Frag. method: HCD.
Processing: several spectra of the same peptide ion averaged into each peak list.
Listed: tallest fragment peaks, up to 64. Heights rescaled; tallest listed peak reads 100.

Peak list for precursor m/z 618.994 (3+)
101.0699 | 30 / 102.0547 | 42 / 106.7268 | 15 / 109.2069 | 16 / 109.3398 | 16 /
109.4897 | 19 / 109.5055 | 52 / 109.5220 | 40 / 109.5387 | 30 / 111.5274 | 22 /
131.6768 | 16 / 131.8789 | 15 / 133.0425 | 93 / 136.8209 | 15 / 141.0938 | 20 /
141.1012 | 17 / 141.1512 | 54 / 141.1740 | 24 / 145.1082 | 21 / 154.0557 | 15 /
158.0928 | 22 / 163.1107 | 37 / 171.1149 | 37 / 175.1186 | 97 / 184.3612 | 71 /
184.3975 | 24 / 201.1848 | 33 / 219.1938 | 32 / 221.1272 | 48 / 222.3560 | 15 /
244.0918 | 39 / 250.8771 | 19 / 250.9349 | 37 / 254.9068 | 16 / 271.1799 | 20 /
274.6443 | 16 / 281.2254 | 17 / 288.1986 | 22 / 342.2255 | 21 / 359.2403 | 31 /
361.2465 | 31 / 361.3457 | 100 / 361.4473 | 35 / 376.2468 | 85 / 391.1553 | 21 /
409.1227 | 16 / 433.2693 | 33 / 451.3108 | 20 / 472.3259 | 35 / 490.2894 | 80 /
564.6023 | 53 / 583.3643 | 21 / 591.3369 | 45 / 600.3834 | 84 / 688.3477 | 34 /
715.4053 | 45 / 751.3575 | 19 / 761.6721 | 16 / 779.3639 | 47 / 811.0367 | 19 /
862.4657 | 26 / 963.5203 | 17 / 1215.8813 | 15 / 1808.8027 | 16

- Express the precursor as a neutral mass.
  1853.960 Da, obtained as 3 × (m/z − 1.00728).

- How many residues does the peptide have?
  14 residues.

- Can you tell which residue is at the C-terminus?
  The residue is arginine (R).

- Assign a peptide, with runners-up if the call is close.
  (itraq8)-AGGEC(cam)LTFDQLALR - near certain

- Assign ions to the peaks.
  175.1186: y1
133.0425: imm C(cam)
376.2468: b1
600.3834: y5
490.2894: b3
779.3639: b5
715.4053: y6
102.0547: imm E
244.0918: int GGE
472.3259: y4
433.2693: b2
359.2403: y3
101.0699: imm Q
862.4657: y7
288.1986: y2
158.0928: y1-NH3
391.1553: int FDQ
583.3643: y5-NH3
271.1799: y2-NH3
751.3575: a5
963.5203: y8

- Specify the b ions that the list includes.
  b1, b2, b3 and b5.

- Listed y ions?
  y1, y2, y3, y4, y5, y6, y7 and y8.

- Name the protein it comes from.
  Large ribosomal subunit protein eL18y (RPL18B, P42791), residues 115 to 128 (other genes whose proteins hold it: 1).